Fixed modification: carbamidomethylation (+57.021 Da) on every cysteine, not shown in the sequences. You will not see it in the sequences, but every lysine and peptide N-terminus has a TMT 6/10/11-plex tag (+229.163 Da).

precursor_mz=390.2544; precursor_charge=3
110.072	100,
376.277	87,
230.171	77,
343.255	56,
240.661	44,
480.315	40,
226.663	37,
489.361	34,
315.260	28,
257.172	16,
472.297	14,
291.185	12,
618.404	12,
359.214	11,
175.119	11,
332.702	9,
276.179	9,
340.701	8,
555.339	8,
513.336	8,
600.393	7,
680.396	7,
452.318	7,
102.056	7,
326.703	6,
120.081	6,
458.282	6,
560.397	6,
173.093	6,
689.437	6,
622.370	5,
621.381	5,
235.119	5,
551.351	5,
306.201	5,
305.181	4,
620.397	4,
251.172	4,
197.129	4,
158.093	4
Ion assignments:
m/z 376.277: y1
m/z 489.361: y2
m/z 560.397: y3
m/z 680.396: b5
m/z 230.171: cleaved tag
Rank 1: GPQPALK, 0.90
Formula: C48[13C]8H95N11[15N]2O13 | Mass error: +2.8 ppm | Matched intensity: 29% | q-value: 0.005 | Species: Homo sapiens | Observed mass: 1167.741 Da | Order not fixed by the main ion series: G1-P4

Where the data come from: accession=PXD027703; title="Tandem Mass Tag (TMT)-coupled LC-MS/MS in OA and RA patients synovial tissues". Species of origin: Homo sapiens. Quantitative proteomics comparing synovial tissue from rheumatoid arthritis and osteoarthritis patients undergoing joint replacement. Patient samples were pooled into three groups per disease, TMT-labelled, combined into one multiplex and fractionated by high pH reversed phase; each run is one fraction of the mixed sample. Conditions of this sample: run type: fraction series; material: synovial tissue; mixed groups: rheumatoid arthritis pools and osteoarthritis pools; extract: high pH reversed-phase peptide fraction. Digestion was done with trypsin. Spectra from Q Exactive, fragmentation method HCD.